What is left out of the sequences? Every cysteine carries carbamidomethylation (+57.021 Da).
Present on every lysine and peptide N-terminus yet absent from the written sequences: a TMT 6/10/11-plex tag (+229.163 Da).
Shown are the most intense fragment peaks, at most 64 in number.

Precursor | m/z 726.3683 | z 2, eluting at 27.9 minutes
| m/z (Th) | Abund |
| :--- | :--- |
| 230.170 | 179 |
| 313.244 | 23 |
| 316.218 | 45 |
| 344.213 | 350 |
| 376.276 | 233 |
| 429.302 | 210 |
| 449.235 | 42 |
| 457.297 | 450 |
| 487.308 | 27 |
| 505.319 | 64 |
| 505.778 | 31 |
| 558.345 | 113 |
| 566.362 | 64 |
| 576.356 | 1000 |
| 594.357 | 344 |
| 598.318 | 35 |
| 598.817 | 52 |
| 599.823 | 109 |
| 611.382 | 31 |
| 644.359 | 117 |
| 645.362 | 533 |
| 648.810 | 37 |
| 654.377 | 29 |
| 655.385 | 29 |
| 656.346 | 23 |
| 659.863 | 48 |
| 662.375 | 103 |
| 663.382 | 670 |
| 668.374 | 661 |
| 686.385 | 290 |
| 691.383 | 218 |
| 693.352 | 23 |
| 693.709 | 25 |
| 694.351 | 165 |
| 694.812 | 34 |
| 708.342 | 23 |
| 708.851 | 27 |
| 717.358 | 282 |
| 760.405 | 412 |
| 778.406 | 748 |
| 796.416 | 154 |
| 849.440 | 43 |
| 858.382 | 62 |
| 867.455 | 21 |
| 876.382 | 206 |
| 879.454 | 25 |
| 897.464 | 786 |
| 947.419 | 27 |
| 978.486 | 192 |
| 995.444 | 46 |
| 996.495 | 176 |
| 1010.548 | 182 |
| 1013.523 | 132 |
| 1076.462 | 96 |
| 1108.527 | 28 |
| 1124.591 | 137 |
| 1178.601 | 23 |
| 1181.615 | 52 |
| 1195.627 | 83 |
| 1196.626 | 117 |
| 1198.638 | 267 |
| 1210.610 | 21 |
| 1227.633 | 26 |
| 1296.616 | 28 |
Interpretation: NIHS[Phospho]DAEK
Estimated confidence: 0.99
Other possibilities: nothing close
Modified residues: phosphorylation on S4; Calculated mass: 1450.7223 Da; Precursor error: -0.2 ppm; Protein match: DNA polymerase (PF3D7_0411900, Q9U0H1); Protein's organism: Plasmodium falciparum; Neutral mass: 1450.722 Da
Fragment assignments: {"376.28": "y1", "505.32": "y2", "576.36": "y3", "691.38": "y4", "858.38": "y5", "995.44": "y6", "1108.53": "y7", "344.21": "b1", "457.30": "b2", "594.36": "b3", "876.38": "b5", "947.42": "b6", "1076.46": "b7", "487.31": "y2-H2O", "558.35": "y3-H2O", "760.41": "y5-H3PO4", "897.46": "y6-H3PO4", "449.24": "y6-H3PO4^2", "1010.55": "y7-H3PO4", "505.78": "y7-H3PO4^2", "663.38": "b4-H3PO4", "778.41": "b5-H3PO4", "849.44": "b6-H3PO4", "978.49": "b7-H3PO4", "316.22": "a1", "429.30": "a2", "566.36": "a3", "717.36": "precursor-H2O^2", "230.17": "cleaved tag"}

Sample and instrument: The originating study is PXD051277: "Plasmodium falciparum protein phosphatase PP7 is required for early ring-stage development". Sample origin: Plasmodium falciparum 3D7. Experimental condition: strain: 3D7 DiCre PP7-HA:loxP; material: schizonts (saponin-lysed parasite pellet); medium: RPMI 1640 with Albumax II in human erythrocytes; extract: SMOAC phosphopeptide enrichment, basic reversed-phase fractionation; tmt channels: vehicle (DMSO) vs rapamycin-induced PP7 disruption, 5 each; fraction: fraction 4. Protein cleavage by trypsin. MS2 spectra: CID, acquired on Orbitrap Eclipse.